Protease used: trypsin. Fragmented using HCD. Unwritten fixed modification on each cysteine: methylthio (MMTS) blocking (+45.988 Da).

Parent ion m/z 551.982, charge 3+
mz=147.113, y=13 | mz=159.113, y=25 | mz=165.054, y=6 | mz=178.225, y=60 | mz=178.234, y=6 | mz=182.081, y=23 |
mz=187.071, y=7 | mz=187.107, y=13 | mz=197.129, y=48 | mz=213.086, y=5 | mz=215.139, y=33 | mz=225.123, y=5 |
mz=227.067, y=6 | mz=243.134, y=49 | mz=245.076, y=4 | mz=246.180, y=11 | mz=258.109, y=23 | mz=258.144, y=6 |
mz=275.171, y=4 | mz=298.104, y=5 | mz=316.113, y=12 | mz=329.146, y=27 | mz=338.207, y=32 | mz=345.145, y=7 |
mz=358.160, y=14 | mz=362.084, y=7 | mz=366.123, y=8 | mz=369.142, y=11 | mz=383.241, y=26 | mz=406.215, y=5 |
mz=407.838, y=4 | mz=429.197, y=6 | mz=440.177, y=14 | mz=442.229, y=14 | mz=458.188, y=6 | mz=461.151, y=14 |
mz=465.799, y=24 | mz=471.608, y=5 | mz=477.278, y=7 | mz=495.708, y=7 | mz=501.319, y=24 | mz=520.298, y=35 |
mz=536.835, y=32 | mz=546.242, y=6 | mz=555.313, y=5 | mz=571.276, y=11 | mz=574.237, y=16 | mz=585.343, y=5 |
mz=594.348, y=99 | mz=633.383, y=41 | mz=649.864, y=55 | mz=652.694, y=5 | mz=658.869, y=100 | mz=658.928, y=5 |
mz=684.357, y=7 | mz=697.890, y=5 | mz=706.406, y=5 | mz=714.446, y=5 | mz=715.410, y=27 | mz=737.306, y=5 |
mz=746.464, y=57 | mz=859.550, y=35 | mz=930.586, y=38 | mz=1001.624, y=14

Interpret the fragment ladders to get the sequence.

The uncharged mass of the precursor at m/z 551.982 (3+) is 1652.924 Da.

Here is the y series, read from the C-terminus and starting from water plus a proton (19.018):
y1 147.113: +128.095 = K
y2 246.180: +99.067 = V
y3 383.241: +137.061 = H
y4 520.298: +137.057 = H
y5 633.383: +113.085 = L/I
y6 746.464: +113.081 = L/I
y7 859.550: +113.086 = L/I
y8 930.586: +71.036 = A
y9 1001.624: +71.038 = A
From the last y ion to the whole peptide (MH+): 652.31 = residues left unassigned

Beginning at a proton (1.007), read the b ions from the N-terminus:
b ion 225.123: +224.116 = residues left unassigned
b ion 338.207: +113.084 = L/I

Joining the ladders at b 338.207 and y 1001.624: 315.11 = a gap that could be E + W

Putting the steps together: [gap 224.116]L[gap 315.11]AALLLHHVK. This is not a full sequence. Leu and Ile weigh the same, so both are written L.

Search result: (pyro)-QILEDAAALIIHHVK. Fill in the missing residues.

224.116 = (pyro)-QI (calculated 224.116)
315.11 = EDA (calculated 315.107)
Peptide mass: 1652.925 Da (calculated).

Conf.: 0.99
Peak annotations: 147.113: y(1); 187.071: internal DA; 197.129: a(2); 215.139: internal LE-CO; 225.123: b(2); 227.067: internal ED-H2O; 243.134: internal LE; 245.076: internal ED; 246.180: y(2); 258.109: internal DAA; 298.104: internal EDA-H2O; 316.113: internal EDA; 329.146: internal DAAA; 338.207: b(3); 358.160: internal LED; 383.241: y(3); 429.197: internal LEDA; 465.799: y(8)(2+); 477.278: y(13)(3+); 501.319: y(9)(2+); 520.298: y(4); 536.835: y(10)(2+); 585.343: y(11)-H2O(2+); 594.348: y(11)(2+); 633.383: y(5); 649.864: y(12)-H2O(2+); 658.869: y(12)(2+); 706.406: y(13)-H2O(2+); 715.410: y(13)(2+); 746.464: y(6); 859.550: y(7); 930.586: y(8); 1001.624: y(9)